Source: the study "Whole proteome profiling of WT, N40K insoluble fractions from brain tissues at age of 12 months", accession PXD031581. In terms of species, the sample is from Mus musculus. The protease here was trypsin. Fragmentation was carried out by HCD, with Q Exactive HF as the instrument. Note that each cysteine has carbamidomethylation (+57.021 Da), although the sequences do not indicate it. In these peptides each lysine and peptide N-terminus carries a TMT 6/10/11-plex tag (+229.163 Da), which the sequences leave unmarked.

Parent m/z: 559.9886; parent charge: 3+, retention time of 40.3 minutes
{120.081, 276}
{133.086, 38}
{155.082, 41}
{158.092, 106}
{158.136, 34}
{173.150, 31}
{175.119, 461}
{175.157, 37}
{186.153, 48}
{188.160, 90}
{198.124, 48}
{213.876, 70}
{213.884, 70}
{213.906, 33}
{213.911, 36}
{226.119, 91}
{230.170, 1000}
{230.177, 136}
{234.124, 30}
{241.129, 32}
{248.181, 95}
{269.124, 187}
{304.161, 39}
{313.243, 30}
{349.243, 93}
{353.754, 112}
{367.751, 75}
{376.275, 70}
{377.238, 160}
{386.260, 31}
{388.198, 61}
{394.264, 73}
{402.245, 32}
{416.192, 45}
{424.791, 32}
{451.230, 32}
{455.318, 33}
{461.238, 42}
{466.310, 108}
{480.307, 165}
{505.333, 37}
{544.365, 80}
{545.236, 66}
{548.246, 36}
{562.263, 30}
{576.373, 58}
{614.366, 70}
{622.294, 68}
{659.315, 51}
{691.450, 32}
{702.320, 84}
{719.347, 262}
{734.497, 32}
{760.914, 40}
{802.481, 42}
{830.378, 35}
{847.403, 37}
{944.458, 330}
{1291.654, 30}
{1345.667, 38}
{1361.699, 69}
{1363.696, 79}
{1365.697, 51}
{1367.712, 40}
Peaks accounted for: imm(F) (120.081) | int. PG (155.082) | y1-17 (158.092) | y1 (175.119) | y3^2 (226.119) | intact tag (230.170) | int. PGN (269.124) | y2 (304.161) | a1 (349.243) | b2^2 (367.751) | b1 (377.238) | int. PGNF (416.192) | y3 (451.230) | int. KP (455.318) | b4^2 (480.307) | int. PGNFE (545.236) | y4-17 (548.246) | b7^2 (614.366) | y5 (622.294) | y6-17 (702.320) | y6 (719.347) | b2 (734.497) | y7-17 (830.378) | y7 (847.403) | y8 (944.458)
Hits:
- FKPQPGNFER, confident, 99%
PTMs: only the fixed ones; Chemical formula: C72[13C]8H122N18[15N]2O19; Backbone bonds with an ion: 8 of 9; Observed mass: 1676.944 Da; Termini: one end was not made by the enzyme; Residues whose order the peaks leave open: G6-N7